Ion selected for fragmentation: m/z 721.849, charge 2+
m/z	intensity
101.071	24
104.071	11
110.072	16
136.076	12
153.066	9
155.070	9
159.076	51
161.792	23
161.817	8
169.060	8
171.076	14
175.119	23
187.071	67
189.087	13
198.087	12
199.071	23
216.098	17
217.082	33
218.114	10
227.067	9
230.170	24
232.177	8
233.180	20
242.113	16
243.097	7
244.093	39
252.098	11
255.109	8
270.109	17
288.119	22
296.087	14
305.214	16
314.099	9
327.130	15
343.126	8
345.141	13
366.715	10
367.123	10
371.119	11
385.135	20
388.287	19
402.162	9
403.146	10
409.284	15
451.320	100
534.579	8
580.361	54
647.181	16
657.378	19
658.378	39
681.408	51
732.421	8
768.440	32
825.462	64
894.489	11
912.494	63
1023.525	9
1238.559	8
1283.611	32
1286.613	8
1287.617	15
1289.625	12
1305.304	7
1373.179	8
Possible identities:
* DATDQSGSTEK(tmtpro) - 99%
Modifications: a TMTpro tag on K11
Monoisotopic mass: 1441.6857 Da
Share of listed intensity explained: 61%
Protein match: Glutamate-rich protein 5 (ERICH5, Q6P6B1)
Species: Homo sapiens
Measured neutral mass: 1441.683 Da
Residues whose order the peaks leave open: D1-A2
Annotated peaks: y1 (451.320); y2 (580.361); y3 (681.408); y4 (768.440); y5 (825.462); y6 (912.494); b2 (187.071); b3 (288.119); b4 (403.146); y6-H2O (894.489); y7-NH3 (1023.525); b2-H2O (169.060); b3-H2O (270.109); b4-H2O (385.135); a2 (159.076); internal-ST-H2O (171.076); internal-ST (189.087); internal-QS-H2O (198.087); internal-TD-H2O (199.071); internal-QS (216.098); internal-TD (217.082); internal-DQ (244.093); internal-TDQ-H2O (327.130); internal-TDQ (345.141); Q immonium (101.071); intact tag (305.214)

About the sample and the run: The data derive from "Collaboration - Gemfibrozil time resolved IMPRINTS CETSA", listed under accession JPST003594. The sample under study is from Homo sapiens. The sample: strain: PC3; fraction: 12. Proteins were digested with trypsin. The fragmentation method was HCD, and the measurements were made on Q Exactive.